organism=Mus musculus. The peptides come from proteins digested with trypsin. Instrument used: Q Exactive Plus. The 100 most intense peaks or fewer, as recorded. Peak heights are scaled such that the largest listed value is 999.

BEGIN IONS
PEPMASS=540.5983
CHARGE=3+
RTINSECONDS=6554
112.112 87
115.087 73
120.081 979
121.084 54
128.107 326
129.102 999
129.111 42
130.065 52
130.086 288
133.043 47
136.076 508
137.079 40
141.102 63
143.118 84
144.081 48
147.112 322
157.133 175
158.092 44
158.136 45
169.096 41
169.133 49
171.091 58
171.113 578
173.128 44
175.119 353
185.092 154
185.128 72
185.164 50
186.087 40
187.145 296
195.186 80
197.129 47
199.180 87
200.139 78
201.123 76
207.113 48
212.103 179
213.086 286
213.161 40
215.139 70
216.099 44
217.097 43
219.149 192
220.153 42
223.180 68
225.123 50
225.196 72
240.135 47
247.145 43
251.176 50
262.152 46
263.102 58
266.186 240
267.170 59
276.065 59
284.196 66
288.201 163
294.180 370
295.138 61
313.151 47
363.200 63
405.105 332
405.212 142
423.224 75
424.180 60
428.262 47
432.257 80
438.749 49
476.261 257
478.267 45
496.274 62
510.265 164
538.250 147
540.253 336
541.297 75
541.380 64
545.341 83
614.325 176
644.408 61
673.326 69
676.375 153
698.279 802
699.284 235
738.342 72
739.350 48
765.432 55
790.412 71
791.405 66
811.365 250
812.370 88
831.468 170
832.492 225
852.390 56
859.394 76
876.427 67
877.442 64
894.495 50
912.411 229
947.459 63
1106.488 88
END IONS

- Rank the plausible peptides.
  RATVEGFDAYFTSR (confidence 99%)

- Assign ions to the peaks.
  175.119: y1; 262.152: y2; 363.200: y3; 510.265: y4; 673.326: y5; 859.394: y7; 428.262: b4; 614.325: b6; 876.427: b8; 947.459: b9; 158.092: y1-NH3; 120.081: imm. F; 136.076: imm. Y; 121.084: imm. F 13C; 137.079: imm. Y 13C

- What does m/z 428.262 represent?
  What appears at m/z 428.262 is b4, namely the first 4 residues (RATV), charge 1+.